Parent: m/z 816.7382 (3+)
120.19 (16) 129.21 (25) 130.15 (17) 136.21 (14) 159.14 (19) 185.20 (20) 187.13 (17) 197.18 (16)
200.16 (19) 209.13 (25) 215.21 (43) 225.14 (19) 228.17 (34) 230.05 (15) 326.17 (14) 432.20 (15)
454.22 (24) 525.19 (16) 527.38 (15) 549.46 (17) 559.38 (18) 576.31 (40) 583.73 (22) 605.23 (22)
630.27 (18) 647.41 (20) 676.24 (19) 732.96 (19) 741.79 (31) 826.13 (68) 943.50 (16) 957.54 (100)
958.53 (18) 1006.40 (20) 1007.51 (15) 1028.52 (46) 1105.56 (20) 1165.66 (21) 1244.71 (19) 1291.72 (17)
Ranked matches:
#1 ELGGDAVGVPAHTGDVDDLGAVVER, 60%
Measured neutral mass: 2447.193 Da
Peak assignments: 826.13 (y16^2), 215.21 (a2), 741.79 (y14^2), 454.22 (b5-H2O), 225.14 (b2-H2O), 1244.71 (y12), 732.96 (y14-H2O^2), 630.27 (y6), 525.19 (b6-H2O)

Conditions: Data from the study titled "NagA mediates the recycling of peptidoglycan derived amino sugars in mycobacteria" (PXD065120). The sample was obtained from Mycolicibacterium smegmatis. Sample conditions: material: whole cells; medium: Middlebrook 7H9; time: mid-exponential phase (OD600 0.8); genotype: wild type. Proteolysis: trypsin. The experiment used Orbitrap Fusion as its mass spectrometer. Fragment m/z values are accurate only to about 0.5.